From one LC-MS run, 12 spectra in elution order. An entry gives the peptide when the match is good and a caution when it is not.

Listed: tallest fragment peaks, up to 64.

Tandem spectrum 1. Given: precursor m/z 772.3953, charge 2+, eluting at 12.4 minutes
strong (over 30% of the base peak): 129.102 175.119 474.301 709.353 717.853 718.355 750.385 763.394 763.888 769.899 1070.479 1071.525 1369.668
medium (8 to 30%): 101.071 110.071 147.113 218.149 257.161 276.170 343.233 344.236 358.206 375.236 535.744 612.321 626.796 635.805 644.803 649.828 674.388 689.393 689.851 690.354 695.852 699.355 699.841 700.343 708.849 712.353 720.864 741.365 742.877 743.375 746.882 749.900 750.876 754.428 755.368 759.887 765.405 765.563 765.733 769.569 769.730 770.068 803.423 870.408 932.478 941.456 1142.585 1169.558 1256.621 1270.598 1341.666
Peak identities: y1 = 175.119; y3 = 375.236; y4 = 474.301; y6 = 674.388; y7 = 803.423; y8 = 932.478; b6 = 612.321; b7 = 741.365; b8 = 870.408; b9 = 941.456; b10 = 1070.479; b10++ = 535.744; b11 = 1169.558; b12 = 1270.598; b12++ = 635.805; b13 = 1369.668; y2-NH3 = 257.161; y3-NH3 = 358.206; y9-NH3 = 1071.525; y10-NH3 = 1142.585; y11-NH3 = 1256.621; b12-H2O++ = 626.796; parent-H2O++ = 763.394; parent-NH3++ = 763.888; immonium Q = 101.071
Best candidate: AAQNAREEAEVTVR
Reliability: 0.99

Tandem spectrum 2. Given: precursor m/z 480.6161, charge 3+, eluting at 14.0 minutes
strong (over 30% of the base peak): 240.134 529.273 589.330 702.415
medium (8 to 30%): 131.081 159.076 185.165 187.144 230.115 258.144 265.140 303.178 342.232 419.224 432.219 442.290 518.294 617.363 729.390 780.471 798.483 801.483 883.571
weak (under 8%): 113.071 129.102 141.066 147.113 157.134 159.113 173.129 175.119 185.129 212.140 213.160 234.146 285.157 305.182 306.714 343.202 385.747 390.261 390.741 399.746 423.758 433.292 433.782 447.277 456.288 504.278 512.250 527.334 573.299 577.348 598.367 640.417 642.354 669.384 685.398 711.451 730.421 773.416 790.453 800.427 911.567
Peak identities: y1 = 175.119; y2 = 303.178; y3 = 432.219; y4 = 529.273; y4++ = 265.140; y5 = 642.354; y6 = 729.390; y7 = 800.427; b4 = 527.334; b5 = 640.417; b6 = 711.451; b7 = 798.483; b7++ = 399.746; b8 = 911.567; b8++ = 456.288; y4-NH3 = 512.250; b7-H2O = 780.471; b7-H2O++ = 390.741; b8-H2O++ = 447.277; a8 = 883.571
Best candidate: LRKELASLPEQR
Reliability: 0.99
Looks chimeric with: GTVLAVNASK, 2+, precursor 480.28. Ions: y1 = 147.113; b2 = 159.076; y2 = 234.146; b3 = 258.144; y3 = 305.182; y4 = 419.224; y5 = 518.294; y6 = 589.330; y7 = 702.415; y8 = 801.483

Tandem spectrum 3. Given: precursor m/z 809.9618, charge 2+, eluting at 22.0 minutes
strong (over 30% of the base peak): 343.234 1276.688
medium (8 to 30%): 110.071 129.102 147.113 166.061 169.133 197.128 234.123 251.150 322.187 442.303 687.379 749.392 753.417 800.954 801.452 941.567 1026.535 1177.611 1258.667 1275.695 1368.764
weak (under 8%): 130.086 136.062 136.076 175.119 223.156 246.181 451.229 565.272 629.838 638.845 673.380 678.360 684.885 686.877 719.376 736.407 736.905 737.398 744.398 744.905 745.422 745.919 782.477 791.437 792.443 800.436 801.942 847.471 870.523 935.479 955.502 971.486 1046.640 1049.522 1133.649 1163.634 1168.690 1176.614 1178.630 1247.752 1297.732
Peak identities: y1 = 147.113; y2 = 246.181; y3 = 343.234; y4 = 442.303; y7 = 870.523; y8 = 941.567; y10 = 1168.690; y11 = 1297.732; y12 = 1368.764; y12++ = 684.885; y13++ = 753.417; b2 = 251.150; b3 = 322.187; b4 = 451.229; b5 = 565.272; b6 = 678.360; b7 = 749.392; b8 = 935.479; b9 = 1049.522; b10 = 1177.611; b11 = 1276.688; b11++ = 638.845; b12++ = 687.379; b13++ = 736.905; y1-H2O = 129.102; y1-NH3 = 130.086; y13-H2O++ = 744.398; y13-NH3++ = 744.905; b11-H2O = 1258.667; b11-H2O++ = 629.838; a2 = 223.156; parent-H2O++ = 800.954; parent-NH3++ = 801.452; internal-VP-CO = 169.133; internal-VP = 197.128; immonium H = 110.071
Best candidate: IHAENLAWNKVPVK
Reliability: 0.99

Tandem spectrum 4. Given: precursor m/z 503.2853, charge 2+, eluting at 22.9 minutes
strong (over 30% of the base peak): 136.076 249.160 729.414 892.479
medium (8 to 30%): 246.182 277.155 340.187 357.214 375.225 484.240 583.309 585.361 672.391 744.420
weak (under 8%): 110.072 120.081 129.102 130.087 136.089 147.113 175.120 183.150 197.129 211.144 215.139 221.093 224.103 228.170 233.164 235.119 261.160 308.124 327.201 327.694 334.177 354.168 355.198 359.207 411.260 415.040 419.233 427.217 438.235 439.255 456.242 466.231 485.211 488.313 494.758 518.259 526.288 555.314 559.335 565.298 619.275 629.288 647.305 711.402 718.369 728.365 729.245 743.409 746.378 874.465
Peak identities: y1 = 147.113; y2 = 246.182; y3 = 375.225; y4 = 488.313; y5 = 585.361; y6 = 672.391; y7 = 729.414; y8 = 892.479; b2 = 277.155; b3 = 334.177; b5 = 518.259; y1-H2O = 129.102; y1-NH3 = 130.087; y2-H2O = 228.170; y3-H2O = 357.214; y6-H2O++ = 327.694; y7-H2O = 711.402; y8-H2O = 874.465; a2 = 249.160; internal-PI-CO = 183.150; internal-PI = 211.144; internal-YG = 221.093; internal-YGS = 308.124; internal-PIE = 340.187; internal-GSPI = 355.198; internal-SPIE = 427.217; internal-PIEV = 439.255; immonium Y = 136.076
Best candidate: IYGSPIEVK
Reliability: 0.99

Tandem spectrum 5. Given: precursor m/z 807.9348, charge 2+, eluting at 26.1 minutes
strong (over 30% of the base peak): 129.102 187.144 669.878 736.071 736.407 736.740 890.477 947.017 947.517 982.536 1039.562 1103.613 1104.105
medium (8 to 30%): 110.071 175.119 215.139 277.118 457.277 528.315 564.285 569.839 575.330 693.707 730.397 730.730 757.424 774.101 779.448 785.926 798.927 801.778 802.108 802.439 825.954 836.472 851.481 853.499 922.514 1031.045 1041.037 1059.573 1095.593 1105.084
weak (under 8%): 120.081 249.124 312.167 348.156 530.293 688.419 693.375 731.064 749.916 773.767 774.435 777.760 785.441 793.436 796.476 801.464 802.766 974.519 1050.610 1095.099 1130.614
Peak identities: y1 = 175.119; y7 = 796.476; y8 = 853.499; y11++ = 569.839; y13++ = 669.878; b2 = 277.118; b3 = 348.156; y7-NH3 = 779.448; y8-NH3 = 836.472; y10-NH3 = 1050.610; a2 = 249.124; parent-H2O++ = 798.927; immonium F = 120.081
Best candidate: FEAEATLGPLASPRR
Reliability: 0.90
Looks chimeric with: TLKNAIEHNRLAHAYLFVGPR, 3+, precursor 807.45. Ions: b2 = 215.139; b4 = 457.277; b5 = 528.315; y5 = 575.330; y7 = 851.481; y8 = 922.514; y9 = 1059.573; y10 = 1130.614

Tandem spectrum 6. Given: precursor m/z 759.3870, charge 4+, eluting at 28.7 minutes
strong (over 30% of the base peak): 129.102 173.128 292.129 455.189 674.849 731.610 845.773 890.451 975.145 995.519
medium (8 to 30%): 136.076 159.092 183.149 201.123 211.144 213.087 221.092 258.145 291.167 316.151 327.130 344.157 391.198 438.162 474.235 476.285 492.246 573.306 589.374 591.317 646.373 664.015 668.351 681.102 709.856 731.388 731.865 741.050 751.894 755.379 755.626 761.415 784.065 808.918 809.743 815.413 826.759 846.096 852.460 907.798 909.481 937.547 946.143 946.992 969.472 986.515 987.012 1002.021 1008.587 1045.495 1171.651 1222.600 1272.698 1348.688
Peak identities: y3 = 291.167; y5 = 476.285; y9 = 937.547; y10 = 1008.587; y11 = 1171.651; y12 = 1272.698; y14++ = 751.894; y15++ = 808.918; y16++ = 890.451; y17++ = 946.992; y18++ = 995.519; y18+++ = 664.015; y22++ = 1222.600; y22+++ = 815.413; b2 = 201.123; b3 = 258.145; b5 = 492.246; b6 = 591.317; b10 = 1045.495; y1-H2O = 129.102; y18-H2O++ = 986.515; y18-NH3++ = 987.012; b5-H2O = 474.235; b6-H2O = 573.306; a2 = 173.128; internal-PL-CO = 183.149; internal-PL = 211.144; internal-PD = 213.087; internal-GY = 221.092; internal-GYA = 292.129; internal-PDN = 327.130; internal-LYN = 391.198; internal-PDNQ = 455.189; immonium Y = 136.076
Best candidate: SIGYAVPDNQPLYNTETYAGYKLGKSGK
Reliability: 0.99

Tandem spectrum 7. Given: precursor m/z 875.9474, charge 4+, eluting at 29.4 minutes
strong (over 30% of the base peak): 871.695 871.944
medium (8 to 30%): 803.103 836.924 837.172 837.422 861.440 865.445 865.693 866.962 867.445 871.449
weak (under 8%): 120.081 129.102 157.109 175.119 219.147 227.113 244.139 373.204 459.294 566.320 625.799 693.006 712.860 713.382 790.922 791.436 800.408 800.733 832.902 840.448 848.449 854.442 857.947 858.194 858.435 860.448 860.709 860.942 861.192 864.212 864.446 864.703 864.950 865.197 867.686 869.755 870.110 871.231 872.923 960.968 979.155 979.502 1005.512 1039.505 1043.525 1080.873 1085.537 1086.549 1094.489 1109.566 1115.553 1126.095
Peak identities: y1 = 175.119; y4 = 566.320; y8 = 1005.512; y13++ = 790.922; y18+++ = 713.382; y19++ = 1126.095; y20+++ = 803.103; y26+++ = 1043.525; y27+++ = 1086.549; b2 = 244.139; b9 = 1094.489; b10++ = 625.799; b16++ = 960.968; b17+++ = 693.006; b20+++ = 800.408; b25+++ = 979.155; b28+++ = 1109.566; y1-H2O = 157.109; y9-NH3 = 1085.537; b2-NH3 = 227.113; parent-H2O++++ = 871.449; parent-NH3++++ = 871.695; immonium F = 120.081; parent-NH3++++ M+1 = 871.944
Best candidate: SREVGTWYDRIQSVNERPPQPPRGELFMR
Reliability: 0.90

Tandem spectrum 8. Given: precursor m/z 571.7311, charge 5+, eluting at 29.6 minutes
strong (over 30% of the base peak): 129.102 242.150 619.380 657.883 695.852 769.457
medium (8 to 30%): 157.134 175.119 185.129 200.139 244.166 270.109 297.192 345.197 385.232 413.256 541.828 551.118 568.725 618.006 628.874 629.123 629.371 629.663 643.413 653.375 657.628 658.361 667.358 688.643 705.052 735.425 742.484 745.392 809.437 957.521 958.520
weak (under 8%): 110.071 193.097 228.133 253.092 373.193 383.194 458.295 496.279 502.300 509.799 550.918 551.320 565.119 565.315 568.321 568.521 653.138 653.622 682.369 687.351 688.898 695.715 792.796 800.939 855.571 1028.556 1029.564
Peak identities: y2 = 244.166; y4 = 458.295; y6 = 643.413; y7 = 742.484; y8 = 855.571; y12++ = 619.380; y12+++ = 413.256; b2 = 228.133; b13++ = 695.852; b14++ = 745.392; b15++ = 809.437; b18+++ = 629.663; b19+++ = 667.358; b20+++ = 705.052; y1-H2O = 129.102; b13-NH3++ = 687.351; a2 = 200.139; parent-NH3^5 = 568.321; internal-IGA = 242.150; internal-PGD = 270.109; internal-PGDI = 383.194; internal-PGDIL = 496.279; immonium H = 110.071; parent-NH3^5 M+1 = 568.521; parent-NH3^5 M+2 = 568.725
Best candidate: NLDHDGVIRIGAEVKPGDILVGKITPK
Reliability: 0.90

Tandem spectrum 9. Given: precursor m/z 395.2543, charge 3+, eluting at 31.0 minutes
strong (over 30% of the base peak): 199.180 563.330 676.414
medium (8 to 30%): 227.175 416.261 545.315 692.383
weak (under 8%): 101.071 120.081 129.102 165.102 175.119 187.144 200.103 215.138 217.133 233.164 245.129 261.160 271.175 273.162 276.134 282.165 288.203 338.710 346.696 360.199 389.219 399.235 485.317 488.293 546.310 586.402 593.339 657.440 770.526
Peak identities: y5 = 586.402; y6 = 657.440; y7 = 770.526; y9++ = 485.317; b2 = 215.138; y1-H2O = 129.102; a2 = 187.144; immonium Q = 101.071
Best candidate: TLAQIAALVRK
Reliability: 0.90

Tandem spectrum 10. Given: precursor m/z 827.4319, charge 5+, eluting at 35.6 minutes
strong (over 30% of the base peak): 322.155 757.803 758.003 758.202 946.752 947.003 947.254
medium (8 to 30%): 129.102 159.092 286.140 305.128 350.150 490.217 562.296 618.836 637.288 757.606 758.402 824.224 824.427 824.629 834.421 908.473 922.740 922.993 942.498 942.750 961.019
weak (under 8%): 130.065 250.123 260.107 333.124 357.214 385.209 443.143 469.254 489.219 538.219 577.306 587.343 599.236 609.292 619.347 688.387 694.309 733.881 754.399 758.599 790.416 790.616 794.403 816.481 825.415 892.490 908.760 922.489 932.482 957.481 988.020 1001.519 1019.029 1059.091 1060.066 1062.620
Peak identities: y5 = 587.343; y6 = 688.387; y7 = 816.481; y9 = 1062.620; y15++ = 892.490; y16++ = 961.019; y33^5 = 757.606; b2 = 350.150; y1-H2O = 129.102; a2 = 322.155; immonium W = 159.092; y33^5 M+1 = 757.803; y33^5 M+2 = 758.003; y33^5 M+3 = 758.202
Best candidate: WYPGGGIYRHVWLTESNPVHIEHWGVFVKTPEITK
Reliability: 0.60

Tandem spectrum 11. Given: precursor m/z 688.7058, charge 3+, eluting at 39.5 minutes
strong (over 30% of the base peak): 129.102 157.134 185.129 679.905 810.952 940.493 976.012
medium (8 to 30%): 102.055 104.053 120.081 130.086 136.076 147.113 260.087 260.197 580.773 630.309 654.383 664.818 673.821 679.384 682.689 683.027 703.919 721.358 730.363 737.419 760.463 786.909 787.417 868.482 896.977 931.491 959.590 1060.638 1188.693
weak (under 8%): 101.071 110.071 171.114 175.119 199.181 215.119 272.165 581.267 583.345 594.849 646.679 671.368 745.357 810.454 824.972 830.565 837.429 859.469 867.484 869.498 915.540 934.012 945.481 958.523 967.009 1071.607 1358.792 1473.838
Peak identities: y1 = 147.113; y2 = 260.197; y8 = 959.590; y9 = 1060.638; y10 = 1188.693; y10++ = 594.849; y12 = 1358.792; y12++ = 679.905; y13 = 1473.838; y13++ = 737.419; y14++ = 810.952; y16++ = 896.977; y17++ = 940.493; y18++ = 976.012; b2 = 185.129; b3 = 272.165; y1-H2O = 129.102; y1-NH3 = 130.086; y15-H2O++ = 859.469; y17-H2O++ = 931.491; y18-H2O++ = 967.009; a2 = 157.134; parent-NH3+++ = 683.027; internal-GL = 171.114; internal-SGD = 260.087; immonium Q = 101.071; immonium E = 102.055; immonium F = 120.081
Best candidate: IASGDFDGLQTELRSTLLK
Reliability: 0.99

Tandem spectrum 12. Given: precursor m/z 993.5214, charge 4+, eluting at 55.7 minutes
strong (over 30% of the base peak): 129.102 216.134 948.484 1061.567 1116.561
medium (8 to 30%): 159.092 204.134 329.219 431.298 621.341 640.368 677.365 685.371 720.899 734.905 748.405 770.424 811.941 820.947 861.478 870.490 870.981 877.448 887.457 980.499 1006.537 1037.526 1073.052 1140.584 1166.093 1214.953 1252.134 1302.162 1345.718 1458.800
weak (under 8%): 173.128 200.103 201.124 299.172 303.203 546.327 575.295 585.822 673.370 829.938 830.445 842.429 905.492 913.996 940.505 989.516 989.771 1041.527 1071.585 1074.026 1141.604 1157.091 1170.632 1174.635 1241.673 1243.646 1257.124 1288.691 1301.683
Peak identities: y2 = 204.134; y3 = 303.203; y4 = 431.298; y5 = 546.327; y6 = 677.365; y7 = 748.405; y8 = 877.448; y9 = 948.484; y10 = 1061.567; y12 = 1288.691; y13 = 1345.718; y14 = 1458.800; y16++ = 829.938; y17++ = 887.457; y18++ = 980.499; y19++ = 1037.526; y21++ = 1116.561; y22++ = 1166.093; y24++ = 1252.134; y35+++ = 1214.953; b2 = 201.124; b3 = 329.219; b6 = 640.368; b11 = 1170.632; b11++ = 585.822; b12 = 1241.673; b12++ = 621.341; b13++ = 685.371; b14++ = 734.905; b15++ = 770.424; b16++ = 820.947; b17++ = 870.490; b18++ = 913.996; b20++ = 1006.537; b22++ = 1157.091; b24++ = 1257.124; y1-H2O = 129.102; y14-H2O++ = 720.899; b16-H2O++ = 811.941; b17-H2O++ = 861.478; b18-NH3++ = 905.492; b19-H2O++ = 940.505; a2 = 173.128; internal-AQ = 200.103; internal-SK = 216.134; internal-VAQ = 299.172; immonium W = 159.092; y16++ M+1 = 830.445
Best candidate: ISKPVDSSKEVAQVATVSANWDAEIGNIIAEAMDKVGK
Reliability: 0.99

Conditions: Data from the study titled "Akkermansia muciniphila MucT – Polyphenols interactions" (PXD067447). Organism of origin: Akkermansia muciniphila ATCC BAA-835. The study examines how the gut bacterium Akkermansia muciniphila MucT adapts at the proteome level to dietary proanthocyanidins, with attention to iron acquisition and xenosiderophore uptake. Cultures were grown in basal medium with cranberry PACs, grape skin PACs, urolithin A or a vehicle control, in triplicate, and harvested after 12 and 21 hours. Recorded for this sample: strain: MucT (ATCC BAA-835); material: cells; medium: basal medium; treatment: vehicle control; time: 21 h. Protease for the digest: trypsin. Spectra were recorded on Orbitrap Exploris 480 using HCD fragmentation.